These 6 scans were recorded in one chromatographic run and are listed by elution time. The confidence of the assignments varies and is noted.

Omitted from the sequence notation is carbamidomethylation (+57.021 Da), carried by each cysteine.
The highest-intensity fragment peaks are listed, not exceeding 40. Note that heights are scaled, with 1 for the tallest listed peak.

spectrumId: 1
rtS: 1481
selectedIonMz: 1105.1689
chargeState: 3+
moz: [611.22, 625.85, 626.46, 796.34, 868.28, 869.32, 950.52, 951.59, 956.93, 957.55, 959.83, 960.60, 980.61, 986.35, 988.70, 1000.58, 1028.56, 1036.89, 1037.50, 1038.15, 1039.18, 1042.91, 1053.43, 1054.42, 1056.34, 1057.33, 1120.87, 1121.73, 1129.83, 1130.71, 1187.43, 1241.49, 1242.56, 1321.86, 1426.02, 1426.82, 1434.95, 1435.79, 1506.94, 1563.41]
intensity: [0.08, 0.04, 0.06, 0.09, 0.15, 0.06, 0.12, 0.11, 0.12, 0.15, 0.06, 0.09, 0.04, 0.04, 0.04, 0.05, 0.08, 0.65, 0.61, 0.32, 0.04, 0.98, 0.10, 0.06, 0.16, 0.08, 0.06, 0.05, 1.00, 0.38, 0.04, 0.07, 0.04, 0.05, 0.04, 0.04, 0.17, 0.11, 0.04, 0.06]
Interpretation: none found

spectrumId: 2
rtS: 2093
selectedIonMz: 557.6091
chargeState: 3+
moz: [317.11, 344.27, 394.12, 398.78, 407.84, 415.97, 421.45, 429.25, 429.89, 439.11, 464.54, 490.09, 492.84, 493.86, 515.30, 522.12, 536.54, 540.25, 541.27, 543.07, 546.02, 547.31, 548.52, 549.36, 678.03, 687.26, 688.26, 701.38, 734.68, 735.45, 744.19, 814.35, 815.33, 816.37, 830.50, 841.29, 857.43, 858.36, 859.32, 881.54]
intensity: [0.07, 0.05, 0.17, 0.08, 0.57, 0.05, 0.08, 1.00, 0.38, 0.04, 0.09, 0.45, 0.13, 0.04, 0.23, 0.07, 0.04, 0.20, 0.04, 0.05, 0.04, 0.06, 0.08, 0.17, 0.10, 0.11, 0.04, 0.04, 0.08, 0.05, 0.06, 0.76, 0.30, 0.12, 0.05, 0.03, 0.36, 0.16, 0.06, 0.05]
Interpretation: GERGFPGLP(ox)GPSGEP(ox)GK
Confidence: 75%
Assignments: 317.11 y3 | 344.27 y7^2 | 407.84 b8^2 | 429.25 y9^2 | 464.54 b9^2 | 492.84 b10^2 | 547.31 b5 | 678.03 b14^2 | 687.26 y7 | 688.26 y7 13C | 701.38 b7 | 744.19 y8 | 814.35 b8 | 815.33 b8 13C | 857.43 y9 | 858.36 y9 13C

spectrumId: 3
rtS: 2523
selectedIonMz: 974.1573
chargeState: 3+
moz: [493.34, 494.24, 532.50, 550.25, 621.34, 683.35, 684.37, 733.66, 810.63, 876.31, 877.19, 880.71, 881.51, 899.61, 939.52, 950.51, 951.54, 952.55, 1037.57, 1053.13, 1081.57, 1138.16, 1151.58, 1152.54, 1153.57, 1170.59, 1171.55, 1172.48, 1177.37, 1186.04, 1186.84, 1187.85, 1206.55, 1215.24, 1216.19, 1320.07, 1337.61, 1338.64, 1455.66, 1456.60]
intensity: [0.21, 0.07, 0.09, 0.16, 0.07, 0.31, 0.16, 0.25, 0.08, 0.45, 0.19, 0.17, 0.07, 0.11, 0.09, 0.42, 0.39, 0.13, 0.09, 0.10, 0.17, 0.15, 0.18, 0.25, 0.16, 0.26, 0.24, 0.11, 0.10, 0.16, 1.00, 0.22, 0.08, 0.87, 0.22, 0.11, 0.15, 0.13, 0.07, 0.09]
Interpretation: GPAGPIGPP(ox)GPAGQP(ox)GDKGEGGSPGLP(ox)GIAGPR
Confidence: 30%
Assignments: 493.34 b6 | 494.24 b6 13C | 550.25 b7 | 683.35 y7 | 684.37 y7 13C | 733.66 y16^2 | 876.31 y19^2 or b20-H2O^2 | 950.51 y10 | 1037.57 y11 | 1151.58 y13 | 1152.54 b14-H2O | 1170.59 b14 | 1186.04 y26^2 | 1206.55 y27-NH3^2 | 1320.07 y29^2 | 1337.61 y15 | 1338.64 y15 13C | 1455.66 b17

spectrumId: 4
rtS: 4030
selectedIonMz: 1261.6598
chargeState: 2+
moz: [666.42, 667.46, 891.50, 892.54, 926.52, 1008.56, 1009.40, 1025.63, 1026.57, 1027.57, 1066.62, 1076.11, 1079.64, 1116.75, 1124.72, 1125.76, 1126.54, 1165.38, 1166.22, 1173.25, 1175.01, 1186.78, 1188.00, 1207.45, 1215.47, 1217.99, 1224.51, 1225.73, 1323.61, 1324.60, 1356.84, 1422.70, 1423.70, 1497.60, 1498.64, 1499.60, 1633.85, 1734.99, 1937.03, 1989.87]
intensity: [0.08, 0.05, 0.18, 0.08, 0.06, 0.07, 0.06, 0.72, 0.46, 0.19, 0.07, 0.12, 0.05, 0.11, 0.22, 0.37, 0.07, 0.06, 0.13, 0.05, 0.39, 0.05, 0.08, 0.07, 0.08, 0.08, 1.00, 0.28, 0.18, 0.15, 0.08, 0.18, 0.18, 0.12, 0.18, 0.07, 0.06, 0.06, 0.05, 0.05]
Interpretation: K(+6)GPAPLNLEVPAYEFTSDDVVVVG
Confidence: 90%
PTMs: a heavy SILAC label on K1
Elemental formula: C109[13C]6H178N26O37
Calculated mass: 2521.3047 Da
Explained intensity: 46%
Protein match: Cytochrome b-c1 complex subunit Rieske, mitochondrial (Uqcrfs1, Q9CR68)
Order taken from the database: K1-E9, P11-Y13, E14-V22
Assignments: 666.42 b7-H2O | 926.52 b9 | 1008.56 b10-NH3 | 1009.40 b10-NH3 13C | 1025.63 b10 | 1026.57 b10 13C | 1175.01 b22^2 | 1224.51 b23^2 | 1356.84 b13 | 1497.60 y14

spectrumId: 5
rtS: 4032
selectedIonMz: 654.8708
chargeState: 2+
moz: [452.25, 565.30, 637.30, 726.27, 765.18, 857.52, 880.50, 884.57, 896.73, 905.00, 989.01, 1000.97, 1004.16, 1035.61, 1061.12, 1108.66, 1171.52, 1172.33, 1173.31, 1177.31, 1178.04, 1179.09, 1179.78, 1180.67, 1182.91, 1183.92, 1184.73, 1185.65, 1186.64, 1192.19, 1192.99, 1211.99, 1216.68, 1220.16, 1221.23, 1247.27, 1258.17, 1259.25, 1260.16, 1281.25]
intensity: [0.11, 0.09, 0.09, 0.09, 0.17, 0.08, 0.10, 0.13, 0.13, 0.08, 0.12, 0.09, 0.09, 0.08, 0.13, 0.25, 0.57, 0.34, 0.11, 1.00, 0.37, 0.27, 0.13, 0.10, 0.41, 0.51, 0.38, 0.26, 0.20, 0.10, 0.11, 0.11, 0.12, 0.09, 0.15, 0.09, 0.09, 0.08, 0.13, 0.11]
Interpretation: SLDLDSIIAEVK(+6)
Confidence: 70%
Assignments: 452.25 y4 | 565.30 y5 | 726.27 b7-H2O | 765.18 y7 | 857.52 b8 | 880.50 y8 | 1108.66 y10

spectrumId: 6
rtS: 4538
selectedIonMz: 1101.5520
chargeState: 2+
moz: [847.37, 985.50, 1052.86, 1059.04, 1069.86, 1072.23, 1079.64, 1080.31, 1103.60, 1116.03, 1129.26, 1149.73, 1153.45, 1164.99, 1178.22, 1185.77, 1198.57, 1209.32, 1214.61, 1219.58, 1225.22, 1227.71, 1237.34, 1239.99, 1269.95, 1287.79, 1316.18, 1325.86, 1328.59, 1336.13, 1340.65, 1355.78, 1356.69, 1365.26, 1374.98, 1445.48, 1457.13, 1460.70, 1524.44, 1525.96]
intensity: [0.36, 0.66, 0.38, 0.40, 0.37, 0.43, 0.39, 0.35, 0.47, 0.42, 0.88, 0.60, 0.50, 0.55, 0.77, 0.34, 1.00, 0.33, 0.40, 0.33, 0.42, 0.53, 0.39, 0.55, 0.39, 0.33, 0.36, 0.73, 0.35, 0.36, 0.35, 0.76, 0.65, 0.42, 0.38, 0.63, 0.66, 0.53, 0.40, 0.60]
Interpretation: not identified

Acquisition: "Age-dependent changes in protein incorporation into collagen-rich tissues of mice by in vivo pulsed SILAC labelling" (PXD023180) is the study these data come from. Derived from Mus musculus. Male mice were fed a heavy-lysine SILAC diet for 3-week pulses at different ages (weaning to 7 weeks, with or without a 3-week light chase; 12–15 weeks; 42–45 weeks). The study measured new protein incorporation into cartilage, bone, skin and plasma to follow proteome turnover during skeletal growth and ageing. Conditions of this sample: treatment: pulsed SILAC heavy lysine diet. The digestion used trypsin. Fragmentation technique: CID. Low-resolution MS/MS; allow 0.5 m/z on fragment masses.